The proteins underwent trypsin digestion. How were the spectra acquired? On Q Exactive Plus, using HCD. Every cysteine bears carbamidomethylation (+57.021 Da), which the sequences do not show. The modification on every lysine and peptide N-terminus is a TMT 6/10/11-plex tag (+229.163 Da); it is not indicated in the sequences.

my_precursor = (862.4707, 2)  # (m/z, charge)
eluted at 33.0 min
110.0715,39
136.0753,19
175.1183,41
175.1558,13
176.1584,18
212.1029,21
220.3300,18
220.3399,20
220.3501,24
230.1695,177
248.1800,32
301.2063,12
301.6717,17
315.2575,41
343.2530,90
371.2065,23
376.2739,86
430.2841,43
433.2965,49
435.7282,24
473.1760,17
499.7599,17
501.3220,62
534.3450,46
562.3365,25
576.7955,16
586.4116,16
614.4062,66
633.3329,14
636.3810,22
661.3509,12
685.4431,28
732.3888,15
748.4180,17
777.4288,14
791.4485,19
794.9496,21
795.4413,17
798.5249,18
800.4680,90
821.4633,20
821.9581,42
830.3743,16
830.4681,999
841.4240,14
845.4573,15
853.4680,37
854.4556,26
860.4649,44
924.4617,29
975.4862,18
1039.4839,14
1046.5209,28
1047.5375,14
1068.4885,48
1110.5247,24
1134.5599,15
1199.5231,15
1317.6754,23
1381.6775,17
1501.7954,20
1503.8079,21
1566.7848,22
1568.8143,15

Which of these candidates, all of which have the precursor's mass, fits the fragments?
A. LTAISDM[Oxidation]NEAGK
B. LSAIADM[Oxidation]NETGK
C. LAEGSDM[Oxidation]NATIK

Answer: B
Match counts for b and y ions: 5 for A, 14 for B and 3 for C.

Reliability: very high, 99%
Ions assigned: tag ion 230.1695, a1 315.2575, b1 343.2530, y1 376.2739, b2 430.2841, y2 433.2965, b3 501.3220, y3 534.3450, a4 586.4116, b4 614.4062, b5 685.4431, y5 777.4288, b6 800.4680, precursor-CH4SO++ 830.4681, precursor-H2O++ 853.4680, y6-CH4SO 860.4649, y6 924.4617, y7-CH4SO 975.4862, y7 1039.4839, y8-CH4SO 1046.5209, y8 1110.5247, y11-CH4SO 1317.6754, y11 1381.6775